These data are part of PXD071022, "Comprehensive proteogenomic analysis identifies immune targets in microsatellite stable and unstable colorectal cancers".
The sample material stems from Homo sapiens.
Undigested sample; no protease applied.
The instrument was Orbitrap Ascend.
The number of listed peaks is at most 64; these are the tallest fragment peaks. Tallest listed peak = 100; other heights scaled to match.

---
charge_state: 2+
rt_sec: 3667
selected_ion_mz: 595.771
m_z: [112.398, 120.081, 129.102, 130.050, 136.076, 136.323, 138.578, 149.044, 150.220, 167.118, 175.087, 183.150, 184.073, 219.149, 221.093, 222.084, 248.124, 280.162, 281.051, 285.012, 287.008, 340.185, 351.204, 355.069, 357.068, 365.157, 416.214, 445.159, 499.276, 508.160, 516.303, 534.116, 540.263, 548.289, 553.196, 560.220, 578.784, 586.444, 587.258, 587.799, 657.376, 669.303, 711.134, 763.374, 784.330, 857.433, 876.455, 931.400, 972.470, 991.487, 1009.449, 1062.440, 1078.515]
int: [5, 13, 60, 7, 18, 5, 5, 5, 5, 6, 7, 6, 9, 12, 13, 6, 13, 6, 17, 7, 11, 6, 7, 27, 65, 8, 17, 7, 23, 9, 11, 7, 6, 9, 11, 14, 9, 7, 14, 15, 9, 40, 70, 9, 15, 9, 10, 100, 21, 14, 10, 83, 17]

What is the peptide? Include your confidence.
KMFDERMAY, high, 99%

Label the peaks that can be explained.
mz,ion
540.26,y4
669.30,y5
784.33,y6
931.40,y7
1062.44,y8
587.26,prec-NH3++
120.08,immonium F
136.08,immonium Y

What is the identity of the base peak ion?
The peak at m/z 931.400 comes from y7, that is, the last 7 residues (FDERMAY), charge 1+.

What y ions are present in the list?
y4, y5, y6, y7 and y8.

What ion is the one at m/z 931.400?
The peak at m/z 931.400 comes from y7, that is, the last 7 residues (FDERMAY), charge 1+.

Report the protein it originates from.
Collagen alpha-1(XVI) chain (COL16A1, Q07092), residues 1449 to 1457.